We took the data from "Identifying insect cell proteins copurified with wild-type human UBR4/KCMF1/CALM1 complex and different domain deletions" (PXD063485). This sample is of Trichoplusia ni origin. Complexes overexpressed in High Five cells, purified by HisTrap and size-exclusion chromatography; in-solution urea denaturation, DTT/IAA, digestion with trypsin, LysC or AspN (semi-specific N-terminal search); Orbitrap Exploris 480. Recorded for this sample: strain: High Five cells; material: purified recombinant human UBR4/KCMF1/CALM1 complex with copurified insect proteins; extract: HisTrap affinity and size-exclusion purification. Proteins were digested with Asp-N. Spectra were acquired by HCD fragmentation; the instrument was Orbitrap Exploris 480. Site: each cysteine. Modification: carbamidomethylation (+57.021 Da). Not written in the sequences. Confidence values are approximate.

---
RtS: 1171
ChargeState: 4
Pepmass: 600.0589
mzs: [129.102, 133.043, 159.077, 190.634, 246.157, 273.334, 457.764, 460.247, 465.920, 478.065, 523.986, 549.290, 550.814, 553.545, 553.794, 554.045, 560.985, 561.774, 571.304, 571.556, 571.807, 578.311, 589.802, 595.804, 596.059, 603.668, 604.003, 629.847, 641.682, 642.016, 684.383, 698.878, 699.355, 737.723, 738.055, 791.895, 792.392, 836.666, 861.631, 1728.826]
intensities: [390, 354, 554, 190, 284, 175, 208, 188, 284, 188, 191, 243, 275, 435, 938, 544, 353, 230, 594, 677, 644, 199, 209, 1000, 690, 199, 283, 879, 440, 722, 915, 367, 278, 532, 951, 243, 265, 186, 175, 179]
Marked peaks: y2 +AR = 246.16; y9++ = 457.76; y11++ +SV = 550.81; y13++ +SA = 629.85; y14+++ +H = 465.92; y17+++ +ERK = 603.67; y18+++ +N = 641.68; y19+++ +K = 684.38; y20+++ +C = 737.72; y20++++ = 553.55; b14++ = 791.90; y5-NH3 = 571.30; y7-NH3 = 699.36; a2 = 159.08; p-NH3++++ = 595.80; immonium C(cam) = 133.04; y20++++ isotope = 553.79; y20++++ 2nd isotope = 554.05; p-NH3++++ isotope = 596.06; y17+++ isotope = 604.00; y18+++ isotope = 642.02; y20+++ isotope = 738.06; b14++ isotope = 792.39
Top candidate: DACKNERKHSASVVVAGGREAR
Confidence in the match: high
Alternatives: nothing close
Monoisotopic mass: 2396.2091 Da
Precursor error: -1.1 ppm
Share of listed intensity explained: 71%
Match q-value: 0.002
Protein: AT-rich interactive domain-containing protein 4A isoform X2 (LOC113504862, A0A7E5WQX1)
Residues: 1513-1534
Taxon: Trichoplusia ni